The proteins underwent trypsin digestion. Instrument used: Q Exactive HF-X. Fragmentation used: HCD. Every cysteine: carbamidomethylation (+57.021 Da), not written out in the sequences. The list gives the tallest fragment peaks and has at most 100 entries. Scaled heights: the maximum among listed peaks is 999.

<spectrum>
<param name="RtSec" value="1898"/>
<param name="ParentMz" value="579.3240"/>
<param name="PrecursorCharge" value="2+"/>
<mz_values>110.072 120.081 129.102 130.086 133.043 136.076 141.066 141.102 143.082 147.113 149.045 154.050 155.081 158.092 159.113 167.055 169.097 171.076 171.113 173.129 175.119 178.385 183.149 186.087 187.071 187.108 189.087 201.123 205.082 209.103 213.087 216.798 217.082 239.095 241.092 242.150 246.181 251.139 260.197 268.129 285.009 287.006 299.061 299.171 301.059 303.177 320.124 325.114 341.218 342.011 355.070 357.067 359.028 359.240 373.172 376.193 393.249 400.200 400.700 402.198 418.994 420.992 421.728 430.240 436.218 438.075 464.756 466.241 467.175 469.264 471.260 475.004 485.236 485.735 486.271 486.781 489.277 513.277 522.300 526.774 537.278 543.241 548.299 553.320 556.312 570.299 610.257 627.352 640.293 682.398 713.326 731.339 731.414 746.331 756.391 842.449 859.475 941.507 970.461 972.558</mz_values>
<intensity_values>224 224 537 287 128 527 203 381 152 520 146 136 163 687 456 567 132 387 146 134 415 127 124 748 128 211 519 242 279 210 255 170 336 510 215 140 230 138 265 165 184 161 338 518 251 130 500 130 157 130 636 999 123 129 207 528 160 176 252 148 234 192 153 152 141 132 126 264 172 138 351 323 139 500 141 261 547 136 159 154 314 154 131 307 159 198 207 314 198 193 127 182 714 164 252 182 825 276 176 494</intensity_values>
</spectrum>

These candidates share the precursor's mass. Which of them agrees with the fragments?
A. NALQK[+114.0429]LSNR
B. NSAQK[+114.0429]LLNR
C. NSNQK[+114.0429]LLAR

The answer is NALQK[+114.0429]LSNR, option A. Tally of matched b and y ions: 11 for A, 3 for B and 4 for C.

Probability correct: 0.99
Interpreted peaks: 158.092 a2, 175.119 y1, 186.087 b2, 299.171 b3, 376.193 y3, 421.728 y6-NH3²⁺, 430.240 y6²⁺, 486.781 y7²⁺, 489.277 y4, 522.300 y8²⁺, 731.414 y5, 842.449 y6-NH3, 859.475 y6, 972.558 y7